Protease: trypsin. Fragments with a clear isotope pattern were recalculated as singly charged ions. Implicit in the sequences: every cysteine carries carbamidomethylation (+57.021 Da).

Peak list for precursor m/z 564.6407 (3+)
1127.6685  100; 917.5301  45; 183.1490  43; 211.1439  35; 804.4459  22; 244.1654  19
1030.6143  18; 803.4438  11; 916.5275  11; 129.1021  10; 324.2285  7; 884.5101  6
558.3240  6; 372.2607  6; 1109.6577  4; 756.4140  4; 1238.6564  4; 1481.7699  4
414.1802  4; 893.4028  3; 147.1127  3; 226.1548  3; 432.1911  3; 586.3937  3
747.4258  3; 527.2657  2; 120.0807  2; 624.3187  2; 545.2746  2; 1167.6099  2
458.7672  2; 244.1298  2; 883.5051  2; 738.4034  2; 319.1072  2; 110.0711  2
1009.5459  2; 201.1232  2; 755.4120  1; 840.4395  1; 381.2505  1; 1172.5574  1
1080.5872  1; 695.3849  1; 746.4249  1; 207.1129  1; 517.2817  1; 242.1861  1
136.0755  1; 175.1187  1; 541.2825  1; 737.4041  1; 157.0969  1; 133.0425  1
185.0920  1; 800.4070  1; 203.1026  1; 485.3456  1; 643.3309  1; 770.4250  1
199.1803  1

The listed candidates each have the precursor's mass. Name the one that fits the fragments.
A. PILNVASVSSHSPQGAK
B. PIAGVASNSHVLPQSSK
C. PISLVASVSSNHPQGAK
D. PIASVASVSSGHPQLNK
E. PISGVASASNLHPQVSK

E

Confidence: 99%
Ion assignments: 147.11 y1; 558.32 y5; 695.38 y6; 1009.55 y9; 1080.59 y10; 1167.61 y11; 1238.66 y12; 1481.77 y15; 211.14 b2; 129.10 y1-H2O; 183.15 a2; 244.13 SGV internal; 110.07 Imm-H